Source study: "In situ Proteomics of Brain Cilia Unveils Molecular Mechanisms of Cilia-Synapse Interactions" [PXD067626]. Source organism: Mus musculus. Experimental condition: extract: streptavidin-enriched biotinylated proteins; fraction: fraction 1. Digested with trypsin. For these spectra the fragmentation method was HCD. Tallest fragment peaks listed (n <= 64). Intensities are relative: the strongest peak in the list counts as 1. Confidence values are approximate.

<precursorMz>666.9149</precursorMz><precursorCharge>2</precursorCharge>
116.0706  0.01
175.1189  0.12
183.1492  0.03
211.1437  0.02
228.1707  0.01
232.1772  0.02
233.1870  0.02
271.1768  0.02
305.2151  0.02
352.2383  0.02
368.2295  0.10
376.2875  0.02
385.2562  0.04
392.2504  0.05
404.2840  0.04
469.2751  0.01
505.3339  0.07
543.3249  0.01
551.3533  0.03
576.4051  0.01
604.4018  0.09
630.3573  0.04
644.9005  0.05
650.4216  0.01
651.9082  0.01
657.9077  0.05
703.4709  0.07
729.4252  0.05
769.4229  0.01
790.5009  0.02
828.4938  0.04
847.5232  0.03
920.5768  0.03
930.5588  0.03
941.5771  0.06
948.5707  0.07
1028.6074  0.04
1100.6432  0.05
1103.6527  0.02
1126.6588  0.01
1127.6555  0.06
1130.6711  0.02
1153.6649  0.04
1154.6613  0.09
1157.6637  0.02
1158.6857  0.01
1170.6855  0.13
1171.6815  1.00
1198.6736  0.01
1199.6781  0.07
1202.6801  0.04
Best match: [TMTpro]-SIVVSGTPIR
Confidence in the match: 99%
Other possibilities: n/a
Elemental formula: C53[13C]7H106N14[15N]2O17; Calculated monoisotopic mass: 1331.8097 Da; Precursor error: +4.1 ppm; Explained intensity: 35%; Protein: Fumarylacetoacetase (Fah, P35505); Residues: 165-174; Species: Mus musculus; Neutral mass: 1331.815 Da; Cleavage: one end was not made by the enzyme; Order not shown by the fragments: P8-I9
Assigned peaks:
| m/z | ion |
|---|---|
| 175.1189 | y1 |
| 271.1768 | y2-NH3 |
| 305.2151 | intact tag |
| 368.2295 | y3-NH3 |
| 385.2562 | y3 |
| 392.2504 | b1 |
| 469.2751 | y4-NH3 |
| 505.3339 | b2 |
| 543.3249 | y5 |
| 576.4051 | a3 |
| 604.4018 | b3 |
| 630.3573 | y6 |
| 657.9077 | parent-H2O(2+) |
| 703.4709 | b4 |
| 729.4252 | y7 |
| 790.5009 | b5 |
| 828.4938 | y8 |
| 847.5232 | b6 |
| 920.5768 | a7 |
| 930.5588 | b7-H2O |
| 941.5771 | y9 |
| 948.5707 | b7 |